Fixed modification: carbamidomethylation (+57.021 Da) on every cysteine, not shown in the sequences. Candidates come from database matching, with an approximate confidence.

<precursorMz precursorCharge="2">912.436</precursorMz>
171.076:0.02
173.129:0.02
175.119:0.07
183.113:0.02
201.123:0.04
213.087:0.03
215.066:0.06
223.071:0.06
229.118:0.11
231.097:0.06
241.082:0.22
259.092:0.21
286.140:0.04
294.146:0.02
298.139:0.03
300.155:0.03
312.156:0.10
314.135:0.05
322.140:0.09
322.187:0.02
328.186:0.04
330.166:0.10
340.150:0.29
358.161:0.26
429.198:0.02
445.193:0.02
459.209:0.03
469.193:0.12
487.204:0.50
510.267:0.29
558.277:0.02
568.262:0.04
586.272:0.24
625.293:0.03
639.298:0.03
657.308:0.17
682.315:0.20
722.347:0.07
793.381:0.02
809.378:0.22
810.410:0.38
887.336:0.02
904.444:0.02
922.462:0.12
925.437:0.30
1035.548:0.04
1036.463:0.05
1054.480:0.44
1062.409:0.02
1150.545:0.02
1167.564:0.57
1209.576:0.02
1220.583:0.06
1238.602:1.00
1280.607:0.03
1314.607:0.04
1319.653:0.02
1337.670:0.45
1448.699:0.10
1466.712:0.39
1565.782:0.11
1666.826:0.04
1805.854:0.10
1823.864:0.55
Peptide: [Acetyl]-DTVEVALEDKGDSTFR
Probability: 85%
Modified residues: acetylation on the N-terminus
Formula: C77H122N20O31
Bonds covered: 14 of 15
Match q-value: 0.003
Taxon: Homo sapiens
Precursor neutral mass: 1822.857 Da
Residues whose order the peaks leave open: S13-T14
Marked peaks:
int TV-CO	173.129
y1	175.119
int TV-H2O	183.113
int TV	201.123
int VE	229.118
a2	231.097
b2-H2O	241.082
b2	259.092
int EVA	300.155
y2	322.187
int VEV	328.186
a3	330.166
b3-H2O	340.150
b3	358.161
int ALED	429.198
a4	459.209
b4-H2O	469.193
b4	487.204
y4	510.267
a5	558.277
b5-H2O	568.262
b5	586.272
y5	625.293
b6-H2O	639.298
b6	657.308
y6	682.315
y7-NH3	793.381
y7	810.410
y8	925.437
y9-H2O	1036.463
y9	1054.480
y10-NH3	1150.545
y10	1167.564
y11-H2O	1220.583
y11	1238.602
b12	1314.607
y12-H2O	1319.653
y12	1337.670
y13-H2O	1448.699
y13	1466.712
y14	1565.782
y15	1666.826
parent	1823.864

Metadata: Species listed for the study: Homo sapiens and Mus musculus. Pull-down study testing whether FILIP1 and other myotube proteins bind differently to two filamin C (FLNc) fragments. His-tagged FLNc domains 1-3 and domains 18-21 on Ni-NTA beads were used as bait in lysates of differentiated mouse C2 myotubes, with empty beads as control; one gel band per lane was analysed. Sample conditions: strain: C2 myotubes; material: myotube lysate pull-down eluate (gel band). Proteins were digested with trypsin. Instrument = Q Exactive. Processing: isotope clusters collapsed and converted to charge 1; other peaks left as measured.